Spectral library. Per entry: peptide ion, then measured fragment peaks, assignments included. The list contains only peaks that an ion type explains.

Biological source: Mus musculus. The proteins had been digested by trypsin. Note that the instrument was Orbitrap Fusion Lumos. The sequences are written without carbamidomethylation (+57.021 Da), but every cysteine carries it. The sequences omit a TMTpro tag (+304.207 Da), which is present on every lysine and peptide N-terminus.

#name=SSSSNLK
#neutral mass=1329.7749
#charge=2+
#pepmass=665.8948
             Mass    norm. int. [%]               Ion
         305.2143                73           tag ion
         364.2507                18                a1
         392.2458                63                b1
         451.2845                20                a2
         451.3198                98                y1
         479.2785                34                b2
         538.3146                21                a3
         548.2983                12            b3-H2O
         564.4036                28                y2
         566.3098                27                b3
         625.3475                14                a4
         653.3439                30                b4
         739.3916                19                a5
         749.3751                16            b5-H2O
         765.4774                12                y4
         767.3848               100                b5
         852.4695                17                a6
         880.4675                45                b6
         939.5444                12                y6
Estimated probability: 0.99

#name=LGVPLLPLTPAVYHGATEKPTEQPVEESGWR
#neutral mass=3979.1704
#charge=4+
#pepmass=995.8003
             Mass    norm. int. [%]               Ion
         110.0708                 9            imm(H)
         136.0753                 8            imm(Y)
         159.0913                 3            imm(W)
         169.0967                 8       internal-PA
         175.1185                10                y1
         183.1487                15    internal-PL-CO
         199.1070                 4       internal-TP
         211.1436                18       internal-PL
         215.1385                 3       internal-LT
         268.1650                 9      internal-PAV
         294.1807                 6  internal-PLT-H2O
         301.1294                 3       internal-YH
         305.2138                10           tag ion
         312.1913                14      internal-PLT
         326.1699                 3      internal-PVE
         390.3031                 5                a1
         418.2980                15                b1
         431.2278                 4     internal-PAVY
         475.3193                36                b2
         505.2507                 9                y4
         546.3929                16                a3
         574.3876               100                b3
         634.2936                 6                y5
         671.4406                12                b4
         756.5283                 7                a5
         784.5242                54                b5
         869.6132                 5                a6
         897.6085                39                b6
         959.4558                19                y8
        1070.4913                 3            y9-NH3
        1087.5160                 8                y9
        1397.6385                 3           y12-NH3
        1414.6577                31               y12
        1846.9534                 3               y13
        2205.1084                17               y17
        2342.1670                14               y18
        2505.2305                10               y19
        2772.3865                16               y22
        3083.5664                 8               y25
Estimated probability: 0.99

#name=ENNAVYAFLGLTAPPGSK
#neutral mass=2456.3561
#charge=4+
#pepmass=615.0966
             Mass    norm. int. [%]               Ion
         120.0806                11            imm(F)
         136.0755                20            imm(Y)
         155.0813                 2       internal-PG
         207.1126                 2    internal-YA-CO
         235.1075                 4       internal-YA
         254.1498                 6  internal-GLT-H2O
         261.1596                 2       internal-FL
         263.1389                 2       internal-VY
         272.1596                 2      internal-GLT
         305.2144                 7           tag ion
         318.1810                 3      internal-FLG
         343.1966                 2     internal-GLTA
         382.1762                 2      internal-YAF
         434.2570                 6                b1
         451.3200                19                y1
         538.3522                 8                y2
         548.3002                13                b2
         595.3736                18                y3
         645.3165                 3            b3-NH3
         662.3431                44                b3
         674.4160                 5            y4-H2O
         692.4264                58                y4
         705.3849                 6                a4
         733.3801                66                b4
         771.4692                 5            y5-H2O
         789.4791               100                y5
         804.4529                 3       y13-H2O(2+)
         815.4222                 2            b5-NH3
         832.4485                63                b5
         860.5162                 4                y6
         995.5120                26                b6
        1049.5260                 2            b7-NH3
        1066.5485                24                b7
        1213.6169                 5                b8
Estimated probability: 0.99

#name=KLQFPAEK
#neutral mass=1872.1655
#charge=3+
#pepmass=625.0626
             Mass    norm. int. [%]               Ion
         120.0806                21            imm(F)
         298.1390                 8      internal-PAE
         305.2142               100           tag ion
         369.2616                20            b1(2+)
         425.8037                14            b2(2+)
         451.3197                90                y1
         580.3617                17                y2
         651.4019                11                y3
         737.5156                16                b1
         748.4505                98                y4
         850.5992                 9                b2
         895.5206                16                y5
         978.6580                60                b3
Estimated probability: 0.99